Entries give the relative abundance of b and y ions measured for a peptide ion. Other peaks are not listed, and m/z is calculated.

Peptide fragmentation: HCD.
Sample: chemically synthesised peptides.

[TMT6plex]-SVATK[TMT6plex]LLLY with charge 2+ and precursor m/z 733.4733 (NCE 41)
182.081 2 y1
295.165 3 y2
317.202 39 b1
416.271 33 b2
473.310 84 b5++
487.308 33 b3
529.852 100 b6++
586.394 76 b7++
588.355 27 b4
642.936 19 b8++
878.591 7 y5
945.613 4 b5
979.639 8 y6
1050.676 9 y7
1058.697 3 b6
1149.745 4 y8

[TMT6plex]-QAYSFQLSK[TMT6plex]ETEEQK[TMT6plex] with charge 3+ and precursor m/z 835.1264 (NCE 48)
120.081 25 Imm-F
358.229 100 b1
376.276 23 y1
429.266 55 b2
504.334 9 y2
592.329 21 b3
633.377 6 y3
679.361 18 b4
762.419 1 y4
826.430 6 b5
863.467 3 y5
954.488 7 b6
992.510 1 y6
1067.572 2 b7
1154.604 2 b8

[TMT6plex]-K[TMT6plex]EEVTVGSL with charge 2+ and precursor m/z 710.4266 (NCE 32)
132.102 6 y1
219.134 9 y2
276.155 4 y3
375.224 2 y4
472.794 29 b4++
476.271 2 y5
523.318 100 b5++
572.853 51 b6++
601.363 56 b7++
644.879 33 b8++
716.471 3 b2
845.513 7 b3
944.582 7 b4
1045.629 8 b5
1144.698 2 b6
1201.719 3 b7

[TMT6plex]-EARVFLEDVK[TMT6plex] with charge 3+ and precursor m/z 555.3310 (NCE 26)
293.679 9 b3++
343.213 4 b4++
359.213 8 b1
360.210 2 y4++
376.276 16 y1
416.748 4 b5++
473.290 6 b6++
475.344 54 y2
537.811 26 b7++
590.371 27 y3
595.324 100 b8++
644.859 6 b9++
653.390 17 y9++
719.414 14 y4
832.498 6 y5
979.566 4 y6

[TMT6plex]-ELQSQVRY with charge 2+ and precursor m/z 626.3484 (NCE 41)
182.081 29 y1
338.182 12 y2
359.213 78 b1
390.704 5 y6++
437.251 7 y3
472.297 71 b2
535.811 17 b7++
565.309 8 y4
600.355 100 b3
652.341 20 y5
687.387 60 b4
780.400 21 y6
815.446 69 b5
893.484 47 y7
914.514 22 b6

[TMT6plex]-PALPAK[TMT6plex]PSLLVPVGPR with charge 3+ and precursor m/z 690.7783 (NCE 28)
175.119 10 y1
272.172 2 y2
327.223 2 b1
329.193 4 y3
398.260 28 b2
511.344 53 b3
518.850 96 b6++
525.314 22 y5
567.376 2 b7++
610.892 8 b8++
624.383 8 y6
667.434 18 b9++
679.434 4 b5
696.450 13 y11++
723.976 36 b10++
731.969 3 y12++
737.467 10 y7
773.510 59 b11++
780.495 100 y13++
822.037 3 b12++
837.037 26 y14++
850.551 4 y8
871.571 14 b13++
872.556 12 y15++
900.082 8 b14++
937.583 6 y9
1034.636 76 y10
1391.894 3 y11
1559.984 8 y13

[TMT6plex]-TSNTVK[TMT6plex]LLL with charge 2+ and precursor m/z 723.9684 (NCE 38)
245.186 1 y2
331.218 21 b1
418.250 9 b2
532.293 10 b3
545.337 82 b6++
601.879 100 b7++
633.341 17 b4
658.421 84 b8++
715.528 15 y4
732.409 24 b5
814.596 6 y5
915.644 5 y6
1029.687 5 y7
1116.719 11 y8